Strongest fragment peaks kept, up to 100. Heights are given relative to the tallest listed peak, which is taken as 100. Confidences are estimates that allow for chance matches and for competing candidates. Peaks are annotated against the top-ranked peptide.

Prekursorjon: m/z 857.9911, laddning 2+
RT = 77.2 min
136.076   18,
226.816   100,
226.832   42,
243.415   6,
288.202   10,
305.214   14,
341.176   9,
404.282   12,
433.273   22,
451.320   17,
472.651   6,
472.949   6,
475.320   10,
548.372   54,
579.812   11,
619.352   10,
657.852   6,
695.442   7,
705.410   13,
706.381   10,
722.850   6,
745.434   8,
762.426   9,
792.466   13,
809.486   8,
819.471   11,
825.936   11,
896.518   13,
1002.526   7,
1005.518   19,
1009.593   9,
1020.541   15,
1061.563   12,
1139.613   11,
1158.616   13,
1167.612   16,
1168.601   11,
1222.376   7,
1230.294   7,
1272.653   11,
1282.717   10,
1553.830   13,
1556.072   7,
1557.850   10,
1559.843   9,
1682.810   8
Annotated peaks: 451.320 is y1 +K[TMTpro]; 548.372 is y2 +P; 695.442 is y3 +F; 809.486 is y4 +N; 896.518 is y5 +S; 1009.593 is y6 +L; 1282.717 is y8 +WS; 433.273 is b1 +[TMTpro]-Q; 619.352 is b2 +W; 706.381 is b3 +S; 819.471 is b4 +L; 1020.541 is b6 +SN; 1167.612 is b7 +F; 792.466 is y4-NH3; 1002.526 is b6-H2O; 1139.613 is a7; 305.214 is tag ion
Interpretation: [TMTpro]-QWSLSNFPK[TMTpro]
Confidence: 0.99
Modified residues: a TMTpro tag on the N-terminus and a TMTpro tag on K9
Elemental formula: C68[13C]14H125N15[15N]4O20
Calculated monoisotopic mass: 1713.9699 Da
Precursor error: -1.3 ppm
Matched intensity: 38%
Backbone bonds with an ion: 8 of 8
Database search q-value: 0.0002
From protein: Outer membrane protein beta-barrel domain-containing protein (Bd0100, Q6MRI0)
Order not shown by the fragments: none

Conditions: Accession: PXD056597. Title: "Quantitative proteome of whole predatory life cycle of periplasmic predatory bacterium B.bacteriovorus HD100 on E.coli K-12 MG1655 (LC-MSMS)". organism=Bdellovibrio bacteriovorus HD100. The sample: strain: HD100 and K-12 MG1655; material: cell pellet; genotype: wild type; medium: Ca/HEPES buffer. Digestion was done with trypsin. Instrument of acquisition: Orbitrap Fusion Lumos.